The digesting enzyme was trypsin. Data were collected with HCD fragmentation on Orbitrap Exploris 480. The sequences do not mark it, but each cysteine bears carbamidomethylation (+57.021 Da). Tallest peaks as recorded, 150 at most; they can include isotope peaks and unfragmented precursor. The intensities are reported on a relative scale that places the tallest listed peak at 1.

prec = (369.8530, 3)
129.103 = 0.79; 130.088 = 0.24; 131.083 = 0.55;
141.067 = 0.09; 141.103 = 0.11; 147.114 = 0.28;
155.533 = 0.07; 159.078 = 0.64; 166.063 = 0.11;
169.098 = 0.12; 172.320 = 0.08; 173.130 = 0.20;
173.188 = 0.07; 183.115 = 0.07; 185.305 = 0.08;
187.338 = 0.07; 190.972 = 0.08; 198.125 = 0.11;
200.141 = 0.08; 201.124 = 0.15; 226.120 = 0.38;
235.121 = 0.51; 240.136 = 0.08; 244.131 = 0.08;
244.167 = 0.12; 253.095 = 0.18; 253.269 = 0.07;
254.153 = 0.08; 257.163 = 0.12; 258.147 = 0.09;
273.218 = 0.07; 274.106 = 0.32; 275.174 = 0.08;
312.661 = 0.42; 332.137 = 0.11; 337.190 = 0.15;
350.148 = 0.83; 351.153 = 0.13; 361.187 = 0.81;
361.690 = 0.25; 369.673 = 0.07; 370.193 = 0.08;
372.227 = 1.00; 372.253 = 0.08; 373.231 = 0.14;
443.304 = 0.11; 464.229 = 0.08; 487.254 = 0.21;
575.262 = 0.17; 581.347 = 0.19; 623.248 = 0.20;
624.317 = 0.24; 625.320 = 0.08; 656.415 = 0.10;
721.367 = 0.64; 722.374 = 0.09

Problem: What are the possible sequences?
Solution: {"LSADPHDPQK": 0.99}

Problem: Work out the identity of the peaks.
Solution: 129.10 = y1-H2O, 130.09 = y1-NH3, 131.08 = int(SA-CO), 141.07 = int(SA-H2O), 147.11 = y1, 159.08 = int(SA), 173.13 = a2, 183.12 = b2-H2O, 198.13 = int(PQ-CO), 201.12 = b2, 226.12 = int(PQ), 235.12 = int(PH), 244.13 = y4(2+), 244.17 = a3, 253.10 = int(HD), 254.15 = b3-H2O, 257.16 = y2-H2O, 258.15 = y2-NH3, 274.11 = int(SAD), 275.17 = y2, 312.66 = y5(2+), 350.15 = int(DPH), 351.15 = int(DPH) iso1, 361.19 = y6(2+), 361.69 = y6(2+) iso1, 372.23 = y3, 373.23 = y3 iso1, 487.25 = y4, 575.26 = int(PHDPQ), 624.32 = y5, 625.32 = y5 iso1, 721.37 = y6, 722.37 = y6 iso1

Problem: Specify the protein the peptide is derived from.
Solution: Trafficking protein particle complex subunit 11 (LOC113505279, A0A7E5WSD9), residues 401 to 410.

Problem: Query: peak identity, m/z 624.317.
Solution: The m/z 624.317 peak is y5, meaning the last 5 residues (HDPQK), charge 1+.